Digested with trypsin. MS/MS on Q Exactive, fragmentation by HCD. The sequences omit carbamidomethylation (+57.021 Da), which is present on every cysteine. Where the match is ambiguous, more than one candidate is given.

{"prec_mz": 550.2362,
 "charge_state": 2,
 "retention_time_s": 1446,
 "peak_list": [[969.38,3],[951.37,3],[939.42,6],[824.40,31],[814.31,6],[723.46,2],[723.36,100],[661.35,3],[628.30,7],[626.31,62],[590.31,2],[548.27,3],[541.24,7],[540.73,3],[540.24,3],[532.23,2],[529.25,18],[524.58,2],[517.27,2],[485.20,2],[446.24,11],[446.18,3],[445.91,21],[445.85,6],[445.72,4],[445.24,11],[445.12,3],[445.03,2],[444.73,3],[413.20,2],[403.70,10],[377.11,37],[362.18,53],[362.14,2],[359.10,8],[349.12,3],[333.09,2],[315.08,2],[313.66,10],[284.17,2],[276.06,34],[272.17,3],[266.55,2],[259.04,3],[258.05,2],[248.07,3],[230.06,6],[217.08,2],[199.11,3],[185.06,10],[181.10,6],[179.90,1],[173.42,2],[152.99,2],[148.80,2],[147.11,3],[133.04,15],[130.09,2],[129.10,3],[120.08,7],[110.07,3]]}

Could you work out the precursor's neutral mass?
Neutral mass = 2 × (m/z − 1.00728) = 1098.458 Da.

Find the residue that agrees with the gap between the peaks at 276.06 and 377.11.
The separation is 101.05, consistent with threonine (T) at residue mass 101.05.

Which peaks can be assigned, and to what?
y2 +PR = 272.17 | y4 +PC = 529.25 | y5 +P = 626.31 | y5²⁺ = 313.66 | y6 +P = 723.36 | y6²⁺ = 362.18 | y7 +T = 824.40 | b2 +CD = 276.06 | b3 +T = 377.11 | y7-H2O²⁺ = 403.70 | b2-H2O = 258.05 | b3-H2O = 359.10 | a1 = 133.04 | a2 = 248.07 | a3 = 349.12 | int TP-H2O = 181.10 | int TP = 199.11 | int DT = 217.08

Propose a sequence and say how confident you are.
1) CDTPPPCPR, very high